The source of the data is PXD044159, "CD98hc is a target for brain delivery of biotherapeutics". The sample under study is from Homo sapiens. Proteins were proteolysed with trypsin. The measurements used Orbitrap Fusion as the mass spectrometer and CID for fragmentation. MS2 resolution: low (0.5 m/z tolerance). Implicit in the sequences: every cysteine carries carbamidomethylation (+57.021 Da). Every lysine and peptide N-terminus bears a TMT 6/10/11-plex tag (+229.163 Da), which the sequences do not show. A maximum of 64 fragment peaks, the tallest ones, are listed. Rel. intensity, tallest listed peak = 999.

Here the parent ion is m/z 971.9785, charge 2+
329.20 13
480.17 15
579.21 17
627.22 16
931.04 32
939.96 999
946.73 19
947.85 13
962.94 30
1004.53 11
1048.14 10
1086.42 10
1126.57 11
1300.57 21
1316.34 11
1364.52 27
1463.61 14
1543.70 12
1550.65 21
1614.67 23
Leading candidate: SYVSSGEM[Oxidation]MVGGLAPGR
Probability: 0.80
Also possible: SYVSSGEMM[Oxidation]VGGLAPGR (prob. 0.10)
Species: Homo sapiens
Measured neutral mass: 1941.942 Da
Peak annotations (top candidate):
329.20  y3
627.22  y7
1364.52  y14
1463.61  y15
480.17  b2
579.21  b3
1086.42  b8
1543.70  b13
1614.67  b14
962.94  precursor-H2O(2+)